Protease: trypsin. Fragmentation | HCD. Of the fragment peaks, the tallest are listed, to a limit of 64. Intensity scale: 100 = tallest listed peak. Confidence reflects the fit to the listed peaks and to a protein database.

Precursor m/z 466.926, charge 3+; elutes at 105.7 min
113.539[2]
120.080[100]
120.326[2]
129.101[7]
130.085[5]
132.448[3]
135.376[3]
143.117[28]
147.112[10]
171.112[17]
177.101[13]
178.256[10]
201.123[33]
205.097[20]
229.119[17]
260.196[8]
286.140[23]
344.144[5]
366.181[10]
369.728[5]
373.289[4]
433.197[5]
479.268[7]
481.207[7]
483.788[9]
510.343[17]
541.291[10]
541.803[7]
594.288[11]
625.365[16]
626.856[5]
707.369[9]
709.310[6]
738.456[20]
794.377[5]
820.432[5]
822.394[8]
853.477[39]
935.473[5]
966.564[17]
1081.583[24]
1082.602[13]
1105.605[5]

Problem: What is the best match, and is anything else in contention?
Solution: FGLDLDLDHLLK
ID confidence: 99%

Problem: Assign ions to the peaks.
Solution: 147.112 -> y_1, 260.196 -> y_2, 510.343 -> y_4, 625.365 -> y_5, 738.456 -> y_6, 369.728 -> y_6 2+, 853.477 -> y_7, 966.564 -> y_8, 483.788 -> y_8 2+, 1081.583 -> y_9, 541.291 -> y_9 2+, 205.097 -> b_2, 129.101 -> y_1-H2O, 130.085 -> y_1-NH3, 177.101 -> a_2, 143.117 -> internal GL-CO, 171.112 -> internal GL, 201.123 -> internal LD-CO, 229.119 -> internal LD, 286.140 -> internal GLD, 344.144 -> internal DLD, 481.207 -> internal DLDH, 120.080 -> F immonium

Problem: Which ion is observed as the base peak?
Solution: The ion at m/z 120.080 is F immonium, corresponding to the immonium ion of phenylalanine.

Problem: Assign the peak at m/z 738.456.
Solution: m/z 738.456 corresponds to y_6, i.e. the last 6 residues (LDHLLK), charge 1+.